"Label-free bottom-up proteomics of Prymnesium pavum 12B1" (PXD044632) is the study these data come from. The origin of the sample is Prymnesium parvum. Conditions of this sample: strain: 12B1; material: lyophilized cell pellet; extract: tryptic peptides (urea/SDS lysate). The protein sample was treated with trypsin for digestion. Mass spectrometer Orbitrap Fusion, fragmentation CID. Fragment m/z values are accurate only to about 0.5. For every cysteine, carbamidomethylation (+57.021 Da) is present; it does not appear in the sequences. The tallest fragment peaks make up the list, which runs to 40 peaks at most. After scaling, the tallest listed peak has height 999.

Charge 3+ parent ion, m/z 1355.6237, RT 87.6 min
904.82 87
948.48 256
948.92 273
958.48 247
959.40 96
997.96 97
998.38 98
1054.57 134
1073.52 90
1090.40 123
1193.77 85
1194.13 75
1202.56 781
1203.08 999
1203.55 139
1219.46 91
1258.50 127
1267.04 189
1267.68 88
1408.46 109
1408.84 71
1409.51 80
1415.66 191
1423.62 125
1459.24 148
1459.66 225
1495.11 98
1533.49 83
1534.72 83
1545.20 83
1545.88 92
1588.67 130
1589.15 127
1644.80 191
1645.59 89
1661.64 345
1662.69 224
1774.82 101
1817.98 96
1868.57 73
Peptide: SEITSNEQSTAAQWQPQALVSANGGTPTHDSGPQGGWNR (high)
Calculated monoisotopic mass: 4063.8645 Da; Precursor mass error: -3.7 ppm; Intensity explained: 56%; Bond coverage: 15 of 38; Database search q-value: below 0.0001; Residues the ladder does not order: S1-T4, N6-T10, Q13-W14, P16-Q17, A22-T26, P27-H29, S31-R39
Annotation: y18²⁺ (904.82), y19²⁺ (948.92), y9 (958.48), y9 iso1 (959.40), y20²⁺ (998.38), y21²⁺ (1054.57), y10 (1073.52), y22²⁺ (1090.40), y24²⁺ (1202.56), b12 (1219.46), y25²⁺ (1267.04), y13 (1408.46), y27²⁺ (1423.62), y28²⁺ (1459.66), y29²⁺ (1495.11), b14 (1533.49), y30²⁺ or b30-H2O²⁺ (1545.20), y31²⁺ or b31-H2O²⁺ (1588.67), b15 (1661.64), b15 iso1 (1662.69), y34²⁺ (1774.82), y35²⁺ (1817.98)